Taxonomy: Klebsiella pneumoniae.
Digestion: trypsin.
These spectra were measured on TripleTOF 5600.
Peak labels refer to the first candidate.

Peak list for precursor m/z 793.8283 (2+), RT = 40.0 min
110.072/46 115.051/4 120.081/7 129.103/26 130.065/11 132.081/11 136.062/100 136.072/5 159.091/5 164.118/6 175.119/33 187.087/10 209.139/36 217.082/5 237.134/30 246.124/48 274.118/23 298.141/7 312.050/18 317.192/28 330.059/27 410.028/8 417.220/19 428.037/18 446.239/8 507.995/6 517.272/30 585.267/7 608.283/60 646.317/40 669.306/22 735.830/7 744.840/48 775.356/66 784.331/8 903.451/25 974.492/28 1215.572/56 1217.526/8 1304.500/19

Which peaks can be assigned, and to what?
175.12 y1, 317.19 y3, 446.24 y4, 517.27 y5, 646.32 y6, 775.36 y7, 903.45 y8, 974.49 y9, 274.12 b2, 1215.57 y12-H3PO4, 608.28 y12-H3PO4^2, 246.12 a2, 744.84 precursor-H3PO4^2, 159.09 W immonium

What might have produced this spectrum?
{"SWGS[Phospho]DAKEEAEAAR": "confident, 99%"}